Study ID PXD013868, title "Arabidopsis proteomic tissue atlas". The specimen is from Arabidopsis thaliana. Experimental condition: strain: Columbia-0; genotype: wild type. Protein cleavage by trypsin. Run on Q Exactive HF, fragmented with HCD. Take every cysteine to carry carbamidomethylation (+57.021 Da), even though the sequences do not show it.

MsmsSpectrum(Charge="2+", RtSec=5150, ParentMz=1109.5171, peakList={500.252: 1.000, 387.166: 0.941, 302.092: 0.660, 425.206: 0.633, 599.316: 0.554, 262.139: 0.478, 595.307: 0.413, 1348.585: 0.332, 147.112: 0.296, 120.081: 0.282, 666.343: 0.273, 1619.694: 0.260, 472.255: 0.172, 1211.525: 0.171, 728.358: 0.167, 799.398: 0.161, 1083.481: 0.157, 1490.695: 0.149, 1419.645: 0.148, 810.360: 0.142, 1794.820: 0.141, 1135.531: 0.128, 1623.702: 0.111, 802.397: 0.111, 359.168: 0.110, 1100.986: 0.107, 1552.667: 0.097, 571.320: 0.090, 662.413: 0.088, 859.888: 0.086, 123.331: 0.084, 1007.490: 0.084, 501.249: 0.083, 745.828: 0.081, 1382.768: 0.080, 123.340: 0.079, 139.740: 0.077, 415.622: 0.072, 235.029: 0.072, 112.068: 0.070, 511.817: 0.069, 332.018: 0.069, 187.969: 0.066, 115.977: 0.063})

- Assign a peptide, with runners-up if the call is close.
  [Gln->pyro-Glu]-QQFLVEAAHQCQEAGLYDK
Match probability: 99%

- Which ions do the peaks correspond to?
  y1	147.112
y2	262.139
y3	425.206
y5	595.307
y6	666.343
y9	1083.481
y10	1211.525
y11	1348.585
y12	1419.645
y13	1490.695
y13(2+)	745.828
y14	1619.694
y14(2+)	810.360
y15(2+)	859.888
b3	387.166
b4	500.252
b5	599.316
b6	728.358
b7	799.398
b9	1007.490
b10	1135.531
b13	1552.667
b14	1623.702
a3	359.168
a4	472.255
a5	571.320
precursor-NH3(2+)	1100.986
imm F	120.081

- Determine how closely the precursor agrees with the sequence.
  From the calculated m/z, 1109.5153, an error of +1.6 ppm follows.

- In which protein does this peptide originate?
  Nuclear pore complex protein NUP93A (NUP93A, O22224), residues 660 to 678; number of other genes with the same peptide: 1.